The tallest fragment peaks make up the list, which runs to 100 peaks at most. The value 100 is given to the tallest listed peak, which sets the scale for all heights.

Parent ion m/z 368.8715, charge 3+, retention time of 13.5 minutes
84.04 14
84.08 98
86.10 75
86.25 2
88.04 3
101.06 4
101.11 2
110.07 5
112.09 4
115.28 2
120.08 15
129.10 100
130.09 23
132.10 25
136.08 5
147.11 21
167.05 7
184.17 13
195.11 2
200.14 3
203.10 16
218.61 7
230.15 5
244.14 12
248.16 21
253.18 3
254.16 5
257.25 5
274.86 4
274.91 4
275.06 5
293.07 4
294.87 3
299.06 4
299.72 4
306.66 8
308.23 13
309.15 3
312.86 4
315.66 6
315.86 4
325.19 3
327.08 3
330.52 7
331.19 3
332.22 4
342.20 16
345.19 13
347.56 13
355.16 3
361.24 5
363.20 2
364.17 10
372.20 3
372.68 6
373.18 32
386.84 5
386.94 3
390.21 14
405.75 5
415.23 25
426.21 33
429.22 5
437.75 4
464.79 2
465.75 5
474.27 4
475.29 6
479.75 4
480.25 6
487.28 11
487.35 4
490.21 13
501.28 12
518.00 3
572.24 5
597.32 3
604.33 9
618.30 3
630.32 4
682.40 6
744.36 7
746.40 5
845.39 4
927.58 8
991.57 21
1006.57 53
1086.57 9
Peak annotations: 147.11 (y1 +K) | 248.16 (y2 +T) | 361.24 (y3 +L) | 475.29 (y4 +N) | 604.33 (y5 +E) | 244.14 (b2 +RS) | 373.18 (b3 +E) | 501.28 (b4 +K) | 630.32 (b5 +E) | 315.66 (b5^2) | 744.36 (b6 +N) | 372.68 (b6^2) | 429.22 (b7^2 +L) | 479.75 (b8^2 +T) | 129.10 (y1-18) | 130.09 (y1-17) | 230.15 (y2-18) | 465.75 (y8-18^2) | 306.66 (b5-18^2) | 364.17 (b6-17^2) | 345.19 (a3) | 363.20 (prec-17^3) | 84.04 (immonium E-18) | 84.08 (immonium K-17) | 86.10 (immonium L/I) | 101.11 (immonium K) | 112.09 (immonium R-17)
Candidate: RSEKENLTK
Match confidence: very high, 99%
Runners-up: n/a
Mods: none; Elemental formula: C45H81N15O17; Calculated monoisotopic mass: 1103.5935 Da; Precursor mass error: -0.7 ppm; Intensity explained: 52%; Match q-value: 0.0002; Protein: Centromere protein F (CENPF, P49454); Protein's organism: Homo sapiens; Observed mass: 1103.593 Da; Stretches of unproven order: R1-S2
Probably co-isolated: RAM(+15.99)DKKKVL/3 at m/z 368.89, with 132.10 (y1) | 487.35 (y4) | 490.21 (b4) | 618.30 (b5) | 746.40 (b6)

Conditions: Sample species: Homo sapiens. Conditions of this sample: extract: MHC class I immunoprecipitated peptides. Digestion enzyme: none used. Tandem mass spectra were obtained on orbitrap.